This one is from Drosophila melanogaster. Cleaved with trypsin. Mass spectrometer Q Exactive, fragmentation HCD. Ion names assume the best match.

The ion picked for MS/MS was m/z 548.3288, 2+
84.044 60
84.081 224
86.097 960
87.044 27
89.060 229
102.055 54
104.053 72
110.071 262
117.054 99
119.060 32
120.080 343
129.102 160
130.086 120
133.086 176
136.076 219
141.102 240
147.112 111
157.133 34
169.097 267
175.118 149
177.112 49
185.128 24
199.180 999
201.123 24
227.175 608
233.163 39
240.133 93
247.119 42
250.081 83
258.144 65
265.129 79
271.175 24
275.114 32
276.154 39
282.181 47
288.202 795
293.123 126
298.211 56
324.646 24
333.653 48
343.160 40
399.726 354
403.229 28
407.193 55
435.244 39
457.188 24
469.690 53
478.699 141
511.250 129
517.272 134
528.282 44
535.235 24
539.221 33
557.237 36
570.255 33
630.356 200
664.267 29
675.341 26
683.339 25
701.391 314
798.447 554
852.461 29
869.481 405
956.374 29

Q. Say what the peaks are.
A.
y1	175.118
y2	288.202
y3	403.229
y4	517.272
y5	630.356
y6	701.391
y7	798.447
y7++	399.726
y8	869.481
y8++	435.244
b2	227.175
b3	298.211
y2-NH3	271.175
y8-NH3	852.461
a2	199.180
int(AP-CO)	141.102
int(IA-CO)	157.133
int(AP)	169.097
int(IA)	185.128
int(APA)	240.133
int(IAP)	282.181
int(IND)	343.160
int(PAIND)	511.250
imm(L/I)	86.097

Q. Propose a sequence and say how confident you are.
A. LIAPAINDIR
Est. probability: 0.99

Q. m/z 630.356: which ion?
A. m/z 630.356, ion y5, the last 5 residues (INDIR), charge 1+.

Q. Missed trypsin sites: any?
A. Count: 0.

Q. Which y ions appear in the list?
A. y1, y2, y3, y4, y5, y6, y7 and y8.

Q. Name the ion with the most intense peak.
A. At m/z 199.180 the ion is a2, which denotes the first 2 residues (LI), charge 1+, minus CO.